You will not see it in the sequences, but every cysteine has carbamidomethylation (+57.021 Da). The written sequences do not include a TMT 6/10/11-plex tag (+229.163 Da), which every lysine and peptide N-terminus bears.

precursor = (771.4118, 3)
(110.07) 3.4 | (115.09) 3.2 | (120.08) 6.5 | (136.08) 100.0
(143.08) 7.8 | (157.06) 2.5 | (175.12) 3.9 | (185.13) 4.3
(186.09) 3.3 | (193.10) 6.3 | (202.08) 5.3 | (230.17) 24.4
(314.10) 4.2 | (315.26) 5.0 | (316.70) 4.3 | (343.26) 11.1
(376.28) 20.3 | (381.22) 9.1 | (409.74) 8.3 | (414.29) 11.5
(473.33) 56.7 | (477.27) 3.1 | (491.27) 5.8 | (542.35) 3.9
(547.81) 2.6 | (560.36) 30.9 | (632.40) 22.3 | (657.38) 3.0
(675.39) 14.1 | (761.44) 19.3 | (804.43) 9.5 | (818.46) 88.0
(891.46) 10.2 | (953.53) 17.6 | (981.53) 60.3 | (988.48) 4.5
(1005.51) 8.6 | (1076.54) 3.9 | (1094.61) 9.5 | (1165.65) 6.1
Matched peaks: 115.09 AA-CO internal, 120.08 imm F, 136.08 imm Y, 143.08 AA internal, 185.13 LA internal, 186.09 AN internal, 202.08 NS internal, 230.17 whole tag, 315.26 a1, 343.26 b1, 376.28 y1, 414.29 b2, 473.33 y2, 542.35 y3-H2O, 560.36 y3, 632.40 b4, 657.38 y4-H2O, 675.39 y4, 761.44 b5, 804.43 y5, 818.46 b6, 891.46 y6, 953.53 a7, 981.53 b7, 988.48 y7-NH3, 1005.51 y7, 1076.54 y8, 1094.61 b8, 1165.65 b9
Likeliest peptide: IAFAEGYLAAANSEDSPK
Posterior probability: 0.99
Other contenders: none close
Chemical formula: C98[13C]8H164N22[15N]2O33 | Calculated monoisotopic mass: 2311.2102 Da | Intensity explained: 91% | Bonds covered: 16 of 17 | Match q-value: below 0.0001 | Species: Drosophila melanogaster

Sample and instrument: Sample organism: Drosophila melanogaster. The digest was prepared with trypsin. The data were collected using HCD fragmentation.